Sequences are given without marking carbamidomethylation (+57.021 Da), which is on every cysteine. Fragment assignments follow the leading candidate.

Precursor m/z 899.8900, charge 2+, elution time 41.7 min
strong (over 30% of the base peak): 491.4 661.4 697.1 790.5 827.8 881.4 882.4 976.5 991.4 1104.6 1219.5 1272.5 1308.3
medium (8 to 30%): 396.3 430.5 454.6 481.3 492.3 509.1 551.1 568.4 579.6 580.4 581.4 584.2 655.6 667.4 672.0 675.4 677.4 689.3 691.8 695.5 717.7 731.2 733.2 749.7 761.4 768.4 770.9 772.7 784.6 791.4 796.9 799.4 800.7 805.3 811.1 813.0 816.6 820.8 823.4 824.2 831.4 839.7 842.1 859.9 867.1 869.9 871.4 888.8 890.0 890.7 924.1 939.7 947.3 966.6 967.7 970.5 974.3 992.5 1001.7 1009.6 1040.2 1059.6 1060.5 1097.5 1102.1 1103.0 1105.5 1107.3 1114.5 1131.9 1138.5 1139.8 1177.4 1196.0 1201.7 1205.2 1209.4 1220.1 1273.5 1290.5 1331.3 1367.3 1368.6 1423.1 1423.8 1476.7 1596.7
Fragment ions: 491.4 -> y5; 661.4 -> y7 +GI; 790.5 -> y8 +E; 976.5 -> y9 +W; 1104.6 -> y10 +Q; 1219.5 -> y11 +D; 827.8 -> y15++; 509.1 -> b5; 823.4 -> b8 +ADQ; 1009.6 -> b9 +W; 1138.5 -> b10 +E; 1308.3 -> b12 +GI; 1423.8 -> b13 +D; 677.4 -> b7-H2O; 805.3 -> b8-H2O; 991.4 -> b9-H2O; 1177.4 -> b11-H2O; 1476.7 -> b14-H2O; 481.3 -> a5; 1290.5 -> y12 or b12-H2O; 791.4 -> y8 M+1; 992.5 -> b9-H2O M+1; 1105.5 -> y10 M+1
Candidates:
#1 GSGCFADQWEGIDATGK (confidence 0.99)
Elemental formula: C76H111N21O28S | Monoisotopic mass: 1797.7628 Da | Share of listed intensity explained: 37% | Bond coverage: 9 of 16 | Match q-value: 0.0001

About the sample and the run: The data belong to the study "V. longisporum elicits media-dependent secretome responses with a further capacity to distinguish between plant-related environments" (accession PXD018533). The sample comes from Verticillium longisporum. Recorded for this sample: strain: Vl43; material: culture supernatant (exoproteome); medium: simulated xylem medium; time: 4 days in test medium after 4 days pre-culture. The protease used was trypsin. Instrument = LTQ Orbitrap Velos; fragmentation = CID. Low-resolution MS/MS; allow 0.5 m/z on fragment masses.